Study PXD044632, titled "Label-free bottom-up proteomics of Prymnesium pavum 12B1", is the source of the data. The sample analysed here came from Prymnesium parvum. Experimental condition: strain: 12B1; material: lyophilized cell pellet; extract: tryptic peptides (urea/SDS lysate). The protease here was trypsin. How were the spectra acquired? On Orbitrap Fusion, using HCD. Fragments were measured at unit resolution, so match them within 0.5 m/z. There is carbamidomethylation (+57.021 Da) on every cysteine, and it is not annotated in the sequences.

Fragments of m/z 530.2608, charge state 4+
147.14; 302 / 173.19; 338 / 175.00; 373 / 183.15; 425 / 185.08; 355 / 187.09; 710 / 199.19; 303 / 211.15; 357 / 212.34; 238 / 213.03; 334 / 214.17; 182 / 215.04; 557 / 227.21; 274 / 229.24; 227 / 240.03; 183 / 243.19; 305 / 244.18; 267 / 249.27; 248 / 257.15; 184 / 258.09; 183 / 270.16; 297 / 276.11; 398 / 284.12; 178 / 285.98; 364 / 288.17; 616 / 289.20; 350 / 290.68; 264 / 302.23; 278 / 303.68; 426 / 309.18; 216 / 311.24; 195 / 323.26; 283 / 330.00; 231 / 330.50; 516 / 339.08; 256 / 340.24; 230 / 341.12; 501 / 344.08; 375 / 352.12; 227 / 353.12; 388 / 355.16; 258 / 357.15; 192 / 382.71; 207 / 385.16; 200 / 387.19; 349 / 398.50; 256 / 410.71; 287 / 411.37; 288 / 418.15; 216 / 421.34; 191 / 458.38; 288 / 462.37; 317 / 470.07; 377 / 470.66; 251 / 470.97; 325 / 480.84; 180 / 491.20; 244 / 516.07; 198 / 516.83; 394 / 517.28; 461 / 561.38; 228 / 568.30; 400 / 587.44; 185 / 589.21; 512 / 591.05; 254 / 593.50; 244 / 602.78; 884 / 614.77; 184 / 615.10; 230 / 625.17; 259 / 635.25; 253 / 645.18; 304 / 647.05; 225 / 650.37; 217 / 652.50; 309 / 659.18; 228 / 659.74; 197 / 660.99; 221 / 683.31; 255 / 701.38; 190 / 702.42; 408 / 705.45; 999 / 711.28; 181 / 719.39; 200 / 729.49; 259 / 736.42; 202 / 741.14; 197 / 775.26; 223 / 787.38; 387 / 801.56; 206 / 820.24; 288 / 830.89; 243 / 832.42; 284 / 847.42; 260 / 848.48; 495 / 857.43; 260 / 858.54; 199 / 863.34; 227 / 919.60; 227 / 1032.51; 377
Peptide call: VDDKETLLGDLVDHYTER (secure)
PTMs: none
Chemical formula: C91H144N24O34
From protein: Glutamate--cysteine ligase (AB1Y20_020018, A0AB34JW61)
Protein's organism: Prymnesium parvum
Annotation: y1 +R at 175.00 | y4 +YTE at 568.30 | y5 +H at 705.45 | y6 +D at 820.24 | y7 +V at 919.60 | y8 +L at 1032.51 | y10(2+) +GD at 602.78 | y14(2+) at 830.89 | b2 +VD at 215.04 | b3 +D at 330.00 | b5 +KE at 587.44 | b7 +TL at 801.56 | b15(2+) at 857.43 | a2 at 187.09